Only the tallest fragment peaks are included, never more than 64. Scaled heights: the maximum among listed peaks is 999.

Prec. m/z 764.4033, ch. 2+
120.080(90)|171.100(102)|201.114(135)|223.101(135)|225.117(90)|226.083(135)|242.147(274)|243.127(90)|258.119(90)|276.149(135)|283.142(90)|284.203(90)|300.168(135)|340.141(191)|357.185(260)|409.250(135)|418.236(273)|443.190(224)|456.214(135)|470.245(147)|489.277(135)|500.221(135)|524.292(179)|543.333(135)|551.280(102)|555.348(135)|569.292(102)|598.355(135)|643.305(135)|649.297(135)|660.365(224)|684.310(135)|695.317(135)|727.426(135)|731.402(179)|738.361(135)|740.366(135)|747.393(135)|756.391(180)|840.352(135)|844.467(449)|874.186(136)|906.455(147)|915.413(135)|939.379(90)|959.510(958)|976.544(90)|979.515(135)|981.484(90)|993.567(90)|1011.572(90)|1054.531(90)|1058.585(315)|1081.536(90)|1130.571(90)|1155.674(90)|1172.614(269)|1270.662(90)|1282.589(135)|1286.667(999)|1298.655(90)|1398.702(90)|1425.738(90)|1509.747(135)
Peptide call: LQNNVDLAEIAAEK
ID confidence: 99%
Alternatives: n/a
Modified residues: none | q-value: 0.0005 | Residues the ladder does not order: L1-Q2, E9-I10, A11-K14
Fragment annotation: 1286.667 = y12; 959.510 = y9; 844.467 = y8; 1058.585 = y10; 242.147 = b2; 418.236 = y4; 1172.614 = y11; 443.190 = int. NNVD; 660.365 = y6; 731.402 = y7; 470.245 = b4

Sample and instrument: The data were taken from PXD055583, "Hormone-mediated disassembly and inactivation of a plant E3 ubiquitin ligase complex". Derived from Arabidopsis thaliana. Samples loaded on concentrator gel, in-gel trypsin digestion (Bruker Proteineer); nanoLC on BEH C18 column, 150 min gradient; TripleTOF 5600, positive ESI, information-dependent acquisition. Cleavage enzyme: trypsin. Which instrument? TripleTOF 5600.